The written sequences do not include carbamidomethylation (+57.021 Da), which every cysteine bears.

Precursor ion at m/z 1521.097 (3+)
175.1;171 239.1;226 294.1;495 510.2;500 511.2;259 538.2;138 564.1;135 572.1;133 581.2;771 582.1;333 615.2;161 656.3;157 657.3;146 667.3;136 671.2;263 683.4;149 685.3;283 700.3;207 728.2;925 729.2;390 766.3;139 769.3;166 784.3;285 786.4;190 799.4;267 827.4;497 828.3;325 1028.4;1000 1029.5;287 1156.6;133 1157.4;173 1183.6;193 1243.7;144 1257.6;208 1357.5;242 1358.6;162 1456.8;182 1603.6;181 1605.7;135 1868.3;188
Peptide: (carb)-LHTDAFVPGQPFELQFLVLENEYQVFVNSKPICQFAHR
Estimated confidence: about even, 40%
Other possibilities: anything else [about even, 60%]
Labelled peaks:
y8: 1028.4
b6: 728.2
b5: 581.2
b4: 510.2
b7: 827.4
b2: 294.1
b6 isotope: 729.2
b5 isotope: 582.1
b7 isotope: 828.3
y8 isotope: 1029.5
a7: 799.4
a6: 700.3
y19++: 1183.6
y31++: 1868.3
y12: 1456.8
y13: 1603.6
y1: 175.1
y10: 1243.7
y9: 1156.6

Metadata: The digesting enzyme was trypsin. Fragmentation technique: HCD. Fragment m/z values are accurate only to about 0.5.